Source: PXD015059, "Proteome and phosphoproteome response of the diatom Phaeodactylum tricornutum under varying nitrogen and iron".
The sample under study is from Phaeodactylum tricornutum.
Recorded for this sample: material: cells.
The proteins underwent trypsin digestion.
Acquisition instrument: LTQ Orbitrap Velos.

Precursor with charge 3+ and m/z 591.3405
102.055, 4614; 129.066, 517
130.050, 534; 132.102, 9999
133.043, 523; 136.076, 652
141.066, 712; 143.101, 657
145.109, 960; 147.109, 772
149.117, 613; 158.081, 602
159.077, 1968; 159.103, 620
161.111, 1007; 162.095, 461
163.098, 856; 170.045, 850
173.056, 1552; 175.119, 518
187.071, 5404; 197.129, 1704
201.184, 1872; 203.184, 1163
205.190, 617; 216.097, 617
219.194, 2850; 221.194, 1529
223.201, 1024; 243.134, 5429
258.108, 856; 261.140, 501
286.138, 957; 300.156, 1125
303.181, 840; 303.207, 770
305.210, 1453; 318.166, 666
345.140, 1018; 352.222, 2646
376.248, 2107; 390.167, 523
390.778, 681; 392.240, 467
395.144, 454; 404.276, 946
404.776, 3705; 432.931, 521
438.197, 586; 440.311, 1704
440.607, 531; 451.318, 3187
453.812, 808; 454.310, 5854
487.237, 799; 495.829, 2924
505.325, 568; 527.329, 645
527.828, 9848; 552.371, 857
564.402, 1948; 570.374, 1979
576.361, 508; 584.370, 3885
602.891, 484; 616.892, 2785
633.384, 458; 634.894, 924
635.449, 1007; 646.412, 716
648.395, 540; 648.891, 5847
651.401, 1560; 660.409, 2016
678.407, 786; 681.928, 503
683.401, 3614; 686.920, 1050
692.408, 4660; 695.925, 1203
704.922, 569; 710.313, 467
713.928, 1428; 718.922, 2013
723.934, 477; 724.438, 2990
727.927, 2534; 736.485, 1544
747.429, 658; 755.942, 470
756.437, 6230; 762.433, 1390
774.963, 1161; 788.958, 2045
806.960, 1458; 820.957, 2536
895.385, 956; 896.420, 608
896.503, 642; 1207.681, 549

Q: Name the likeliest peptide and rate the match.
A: [iTRAQ8plex]-AK[iTRAQ8plex]VM[Oxidation]IESAGQ[Deamidated]L
Confidence: 0.99

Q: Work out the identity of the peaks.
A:
y1: 132.102
y2: 261.140
y3: 318.166
b1: 376.248
b2 2+: 404.776
b3 2+: 454.310
b4 2+: 527.828
b5 2+: 584.370
b6 2+: 648.891
b7 2+: 692.408
b8 2+: 727.927
b9 2+: 756.437
b10 2+: 820.957
y2-H2O: 243.134
y3-H2O: 300.156
b7-H2O 2+: 683.401
b8-H2O 2+: 718.922
b9-H2O 2+: 747.429
internal SAG: 216.097
internal AGQ[Deamidated]: 258.108
internal ESAG: 345.140
internal M[Oxidation]IE: 390.167
immonium E: 102.055
intact tag: 305.210